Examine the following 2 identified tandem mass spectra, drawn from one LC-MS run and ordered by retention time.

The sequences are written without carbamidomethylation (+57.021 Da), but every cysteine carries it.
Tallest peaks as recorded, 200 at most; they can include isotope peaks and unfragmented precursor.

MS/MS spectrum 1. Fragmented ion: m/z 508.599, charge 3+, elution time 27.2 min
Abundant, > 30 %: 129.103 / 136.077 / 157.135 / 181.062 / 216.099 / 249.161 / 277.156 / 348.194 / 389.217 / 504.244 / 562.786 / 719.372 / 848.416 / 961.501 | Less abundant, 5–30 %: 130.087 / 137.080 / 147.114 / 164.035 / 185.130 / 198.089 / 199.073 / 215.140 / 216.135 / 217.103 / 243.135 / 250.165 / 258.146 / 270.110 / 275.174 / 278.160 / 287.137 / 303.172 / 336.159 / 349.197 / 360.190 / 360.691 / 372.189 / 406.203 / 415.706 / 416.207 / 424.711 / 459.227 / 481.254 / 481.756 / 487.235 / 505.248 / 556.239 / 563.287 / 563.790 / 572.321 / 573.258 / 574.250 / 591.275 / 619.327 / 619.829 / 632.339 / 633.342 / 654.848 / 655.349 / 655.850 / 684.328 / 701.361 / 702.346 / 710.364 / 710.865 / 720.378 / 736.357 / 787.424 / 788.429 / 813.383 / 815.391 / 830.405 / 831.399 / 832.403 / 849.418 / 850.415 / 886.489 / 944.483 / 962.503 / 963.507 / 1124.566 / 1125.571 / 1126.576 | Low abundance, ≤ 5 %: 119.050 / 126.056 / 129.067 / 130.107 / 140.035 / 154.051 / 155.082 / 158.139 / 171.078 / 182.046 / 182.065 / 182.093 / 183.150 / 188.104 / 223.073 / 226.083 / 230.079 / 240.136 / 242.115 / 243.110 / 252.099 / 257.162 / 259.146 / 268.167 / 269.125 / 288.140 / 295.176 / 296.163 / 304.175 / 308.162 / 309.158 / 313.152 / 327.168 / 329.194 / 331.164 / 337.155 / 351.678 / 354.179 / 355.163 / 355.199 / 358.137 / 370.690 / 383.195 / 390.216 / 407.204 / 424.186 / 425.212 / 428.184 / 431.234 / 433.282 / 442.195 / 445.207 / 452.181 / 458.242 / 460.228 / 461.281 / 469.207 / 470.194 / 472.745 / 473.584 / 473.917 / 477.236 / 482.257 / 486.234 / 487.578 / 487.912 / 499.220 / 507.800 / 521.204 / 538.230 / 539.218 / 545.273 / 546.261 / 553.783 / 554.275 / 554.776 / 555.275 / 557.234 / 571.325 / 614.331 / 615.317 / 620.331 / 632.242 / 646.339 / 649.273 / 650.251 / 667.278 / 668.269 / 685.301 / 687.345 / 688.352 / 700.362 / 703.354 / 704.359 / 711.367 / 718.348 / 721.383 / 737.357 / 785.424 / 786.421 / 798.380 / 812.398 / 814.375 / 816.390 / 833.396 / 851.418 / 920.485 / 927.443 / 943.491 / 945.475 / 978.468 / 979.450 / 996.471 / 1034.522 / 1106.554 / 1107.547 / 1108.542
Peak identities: 136.08 (imm Y); 216.10 (b2+); 249.16 (IY-CO internal); 719.37 (y6+); 848.42 (y7+); 961.50 (y8+); 157.14 (AI-CO internal); 277.16 (IY internal); 562.79 (y9++); 348.19 (AIY internal); 504.24 (y4+); 129.10 (y1-H2O+); 389.22 (y3+); 287.14 (b3+); 563.29 (y9++ 13C); 185.13 (AI internal); 830.41 (y7-H2O+); 849.42 (y7+ 13C); 962.50 (y8+ 13C); 1124.57 (y9+); 481.25 (y8++); 720.38 (y6+ 13C); 654.85 (y11++); 199.07 (b2-NH3+); 702.35 (y6-NH3+); 632.34 (y5+); 1125.57 (y9+ 13C); 360.19 (y6++); 250.17 (IY-CO internal 13C); 147.11 (y1+); 270.11 (b3-NH3+); 415.71 (y7-H2O++); 619.33 (y10++); 655.35 (y11++ 13C); 944.48 (y8-NH3+); 198.09 (b2-H2O+); 481.76 (y8++ 13C); 701.36 (y6-H2O+); 563.79 (y9++ 13C2); 217.10 (b2+ 13C); 137.08 (imm Y 13C); 130.09 (y1-NH3+); 243.14 (LE internal); 850.42 (y7+ 13C2); 372.19 (y3-NH3+); 406.20 (YLE internal); 963.51 (y8+ 13C2); 505.25 (y4+ 13C); 710.36 (y12-NH3++); 216.14 (SK internal); 258.15 (y2-NH3+); 349.20 (AIY internal 13C); 619.83 (y10++ 13C); 215.14 (LE-CO internal); 655.85 (y11++ 13C2); 633.34 (y5+ 13C); 1126.58 (y9+ 13C2); 360.69 (y6++ 13C); 275.17 (y2+); 278.16 (IY internal 13C); 424.71 (y7++); 710.87 (y12-NH3++ 13C); 416.21 (y7-H2O++ 13C); 703.35 (y6-NH3+ 13C); 1107.55 (y9-NH3+); 943.49 (y8-H2O+); 721.38 (y6+ 13C2); 243.11 (NQ internal); 158.14 (AI-CO internal 13C); 554.28 (y9-NH3++); 257.16 (y2-H2O+); 615.32 (y5-NH3+); 461.28 (AIYL internal); 1108.54 (y9-NH3+ 13C); 407.20 (YLE internal 13C); 614.33 (y5-H2O+); 269.13 (b3-H2O+); 313.15 (SKD-H2O internal); 288.14 (b3+ 13C); 130.11 (y1-H2O+ 13C); 486.23 (y4-H2O+); 711.37 (y12-NH3++ 13C2); 188.10 (a2+); 851.42 (y7+ 13C3); 383.20 (b4-NH3+); 704.36 (y6-NH3+ 13C2); 445.21 (SKDN internal); 555.28 (y9-NH3++ 13C2); 553.78 (y9-H2O++); 308.16 (y5-NH3++); 1106.55 (y9-H2O+); 545.27 (b5-H2O+); 351.68 (y6-NH3++); 554.78 (y9-NH3++ 13C); 482.26 (y8++ 13C2); 472.75 (y8-NH3++); 358.14 (DNQ internal); 646.34 (y11-NH3++); 546.26 (b5-NH3+); 425.21 (y7++ 13C); 230.08 (DN internal); 620.33 (y10++ 13C2); 331.16 (SKD internal)
Suggested sequence: SQAIYLESKDNQK (very strong, 99%)
PTMs: none
Backbone bonds with an ion: 11 of 12
Organism: Homo sapiens

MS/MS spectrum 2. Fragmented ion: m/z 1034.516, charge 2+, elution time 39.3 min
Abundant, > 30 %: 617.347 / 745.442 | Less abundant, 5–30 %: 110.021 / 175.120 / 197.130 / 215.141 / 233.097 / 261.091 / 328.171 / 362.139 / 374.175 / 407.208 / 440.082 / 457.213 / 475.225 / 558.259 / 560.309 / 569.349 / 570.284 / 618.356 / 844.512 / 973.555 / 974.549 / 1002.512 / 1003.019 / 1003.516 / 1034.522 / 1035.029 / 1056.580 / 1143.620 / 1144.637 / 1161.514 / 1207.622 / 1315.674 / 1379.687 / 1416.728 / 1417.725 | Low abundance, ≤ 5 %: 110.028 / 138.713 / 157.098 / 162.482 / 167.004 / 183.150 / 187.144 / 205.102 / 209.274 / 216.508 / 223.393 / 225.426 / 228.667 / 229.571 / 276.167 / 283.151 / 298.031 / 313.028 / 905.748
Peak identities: 617.35 (y5+); 745.44 (y6+); 618.36 (y5+ 13C); 475.23 (b4+); 1416.73 (y13-CH4SO+); 1034.52 (p++); 1315.67 (y12-CH4SO+); 1143.62 (y10-CH4SO+); 233.10 (TM internal); 1379.69 (y12+); 1207.62 (y10+); 407.21 (y3+); 973.56 (y8+); 328.17 (b3-H2O+); 844.51 (y7+); 362.14 (TME internal); 261.09 (ME internal); 1417.73 (y13-CH4SO+ 13C); 197.13 (b2-H2O+); 1035.03 (p++ 13C); 374.18 (MEL internal); 215.14 (b2+); 1002.51 (p-CH4SO++); 457.21 (b4-H2O+); 175.12 (y1+); 276.17 (y2+); 205.10 (TM-CO internal); 187.14 (a2+)
Suggested sequence: LTMELTGDSM[Oxidation]EVKPIMTR (very strong, 99%)
PTMs: oxidation on M10
Backbone bonds with an ion: 11 of 17
Organism: Homo sapiens

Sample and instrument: The sample originates from Homo sapiens. Protein digestion was performed with trypsin. Note that fragmentation was by HCD.